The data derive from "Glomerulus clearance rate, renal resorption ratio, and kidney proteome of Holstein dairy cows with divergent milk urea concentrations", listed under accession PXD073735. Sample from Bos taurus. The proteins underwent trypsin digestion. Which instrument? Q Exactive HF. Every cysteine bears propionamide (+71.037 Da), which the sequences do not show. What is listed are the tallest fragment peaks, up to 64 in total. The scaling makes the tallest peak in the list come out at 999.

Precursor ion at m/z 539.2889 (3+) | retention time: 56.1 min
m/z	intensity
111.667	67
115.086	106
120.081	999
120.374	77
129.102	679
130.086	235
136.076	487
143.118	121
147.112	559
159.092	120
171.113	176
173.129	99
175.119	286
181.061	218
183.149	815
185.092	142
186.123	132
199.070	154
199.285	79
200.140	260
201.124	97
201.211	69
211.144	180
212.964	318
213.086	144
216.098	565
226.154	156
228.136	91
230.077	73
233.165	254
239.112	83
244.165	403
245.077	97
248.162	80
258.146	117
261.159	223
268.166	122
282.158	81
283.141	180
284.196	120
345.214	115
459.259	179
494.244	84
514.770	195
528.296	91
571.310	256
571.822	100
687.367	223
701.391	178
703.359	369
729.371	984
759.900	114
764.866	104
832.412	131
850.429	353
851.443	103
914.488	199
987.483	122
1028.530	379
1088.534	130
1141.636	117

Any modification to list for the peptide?
The answer is no.

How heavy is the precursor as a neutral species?
1614.845 Da, from (m/z − 1.00728) × 3.

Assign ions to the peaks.
- 147.112: y1 +K
- 248.162: y2 +T
- 345.214: y3 +P
- 459.259: y4 +N
- 687.367: y6 +ID
- 850.429: y7 +Y
- 987.483: y8 +H
- 494.244: y8++
- 1088.534: y9 +T
- 703.359: y12++ +GLF
- 759.900: y13++ +L
- 211.144: b2 +PL
- 268.166: b3 +G
- 129.102: y1-H2O
- 130.086: y1-NH3
- 832.412: y7-H2O
- 183.149: a2
- 284.196: int LGL
- 120.081: F immonium
- 136.076: Y immonium

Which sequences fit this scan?
PLGLFTHYIDNPTK (99%)

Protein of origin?
medium-chain acyl-CoA ligase (ACSM3, F1MES1), residues 434 to 447.

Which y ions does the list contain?
y1, y2, y3, y4, y6, y7, y8, y9, y12 and y13.